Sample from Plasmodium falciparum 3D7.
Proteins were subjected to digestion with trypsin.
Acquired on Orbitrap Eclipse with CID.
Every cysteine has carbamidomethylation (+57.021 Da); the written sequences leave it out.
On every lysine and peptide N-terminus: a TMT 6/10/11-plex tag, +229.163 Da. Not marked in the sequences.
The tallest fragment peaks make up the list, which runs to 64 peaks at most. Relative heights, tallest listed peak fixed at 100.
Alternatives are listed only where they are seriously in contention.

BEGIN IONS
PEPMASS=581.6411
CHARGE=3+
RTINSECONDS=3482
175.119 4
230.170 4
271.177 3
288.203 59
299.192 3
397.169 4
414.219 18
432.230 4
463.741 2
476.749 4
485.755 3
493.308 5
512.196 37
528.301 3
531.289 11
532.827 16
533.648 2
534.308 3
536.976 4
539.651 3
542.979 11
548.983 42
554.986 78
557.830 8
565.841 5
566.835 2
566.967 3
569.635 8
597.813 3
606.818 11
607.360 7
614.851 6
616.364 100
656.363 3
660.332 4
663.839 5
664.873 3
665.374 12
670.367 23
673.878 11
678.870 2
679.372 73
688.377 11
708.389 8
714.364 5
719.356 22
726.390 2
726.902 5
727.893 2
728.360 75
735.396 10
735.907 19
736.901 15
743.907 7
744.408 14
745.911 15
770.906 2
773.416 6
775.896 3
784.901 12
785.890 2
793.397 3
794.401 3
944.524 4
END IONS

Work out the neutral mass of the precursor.
Subtract 1.00728 from the m/z and multiply the result by 3: 1741.901 Da.

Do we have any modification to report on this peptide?
Reportable modification: yes; phosphorylation on S1.

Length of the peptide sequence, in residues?
10 residues long.

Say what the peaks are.
mz,ion
175.119,y1 +R
288.203,y2 +I
531.289,y4 +NE
660.332,y5 +E
773.416,y6 +L
565.841,y7^2 +K
616.364,y8^2 +T
673.878,y9^2 +D
397.169,b1 +S(ph)
512.196,b2 +D
485.755,b4^2 +TK
606.818,b6^2 +LE
663.839,b7^2 +N
728.360,b8^2 +E
784.901,b9^2 +I
271.177,y2-NH3
607.360,y8-H2O^2
664.873,y9-H2O^2
414.219,b2-H3PO4
476.749,b4-H2O^2
493.308,b5-H3PO4^2
557.830,b6-H3PO4^2
597.813,b6-H2O^2
614.851,b7-H3PO4^2
679.372,b8-H3PO4^2
719.356,b8-H2O^2
775.896,b9-H2O^2
548.983,precursor-H3PO4^3
230.170,whole tag

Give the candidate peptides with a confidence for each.
S(ph)DTKLENEIR (95%)

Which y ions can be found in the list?
y1, y2, y4, y5, y6, y7, y8 and y9.

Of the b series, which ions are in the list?
b1, b2, b4, b6, b7, b8 and b9.